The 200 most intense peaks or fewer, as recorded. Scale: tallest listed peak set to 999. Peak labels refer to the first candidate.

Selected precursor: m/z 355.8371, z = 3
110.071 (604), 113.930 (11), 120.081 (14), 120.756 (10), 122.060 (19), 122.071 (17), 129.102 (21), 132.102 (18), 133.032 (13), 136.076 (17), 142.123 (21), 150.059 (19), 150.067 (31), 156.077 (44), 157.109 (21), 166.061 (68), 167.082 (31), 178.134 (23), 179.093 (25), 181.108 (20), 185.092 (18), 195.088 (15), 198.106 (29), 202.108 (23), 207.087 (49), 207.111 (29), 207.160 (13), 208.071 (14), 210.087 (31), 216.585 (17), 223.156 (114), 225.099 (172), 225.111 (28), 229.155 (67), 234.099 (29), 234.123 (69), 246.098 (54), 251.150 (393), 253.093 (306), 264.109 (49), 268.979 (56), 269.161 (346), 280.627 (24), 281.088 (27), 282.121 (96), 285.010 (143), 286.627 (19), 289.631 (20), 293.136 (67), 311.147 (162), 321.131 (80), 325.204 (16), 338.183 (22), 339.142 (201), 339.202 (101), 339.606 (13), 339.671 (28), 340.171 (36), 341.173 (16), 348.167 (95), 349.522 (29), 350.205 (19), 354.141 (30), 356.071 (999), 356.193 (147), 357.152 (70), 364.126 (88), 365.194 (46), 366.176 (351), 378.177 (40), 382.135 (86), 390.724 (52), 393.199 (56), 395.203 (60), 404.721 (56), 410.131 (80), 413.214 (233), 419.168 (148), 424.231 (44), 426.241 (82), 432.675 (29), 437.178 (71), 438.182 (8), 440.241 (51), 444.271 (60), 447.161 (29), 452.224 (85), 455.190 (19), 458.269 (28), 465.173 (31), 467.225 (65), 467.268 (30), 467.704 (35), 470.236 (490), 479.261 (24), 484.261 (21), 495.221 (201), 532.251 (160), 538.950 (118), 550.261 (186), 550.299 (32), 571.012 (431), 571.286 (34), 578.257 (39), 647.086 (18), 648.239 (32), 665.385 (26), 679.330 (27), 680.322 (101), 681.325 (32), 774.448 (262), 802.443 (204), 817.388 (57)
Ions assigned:
* 132.102 = y1
* 269.161 = y2
* 413.214 = y4
* 207.111 = y4^2
* 470.236 = y5
* 571.286 = y6
* 251.150 = b2
* 366.176 = b3
* 495.221 = b4
* 467.704 = b9^2
* 395.203 = y4-H2O
* 198.106 = y4-H2O^2
* 452.224 = y5-H2O
* 348.167 = b3-H2O
* 578.257 = b5-H2O
* 289.631 = b5-H2O^2
* 223.156 = a2
* 338.183 = a3
* 467.225 = a4
* 264.109 = int GSH-H2O
* 282.121 = int GSH
* 339.142 = int GGSH
* 364.126 = int HDE-H2O
* 382.135 = int HDE
* 110.071 = imm. H
Putative IDs:
#1 IHDETGGSHI 99%
Error: +0.7 ppm
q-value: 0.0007
Source protein: Microtubule-actin cross-linking factor 1, isoforms 1/2/3/4/5 (MACF1, Q9UPN3)
Residues: 2188-2197
Measured neutral mass: 1064.489 Da
Order taken from the database: I1-H2, G7-S8

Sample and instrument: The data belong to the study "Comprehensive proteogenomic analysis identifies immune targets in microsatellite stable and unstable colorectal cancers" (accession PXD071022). The sample comes from Homo sapiens. The workflow contained no protease digestion step. The peptides were measured on Orbitrap Ascend.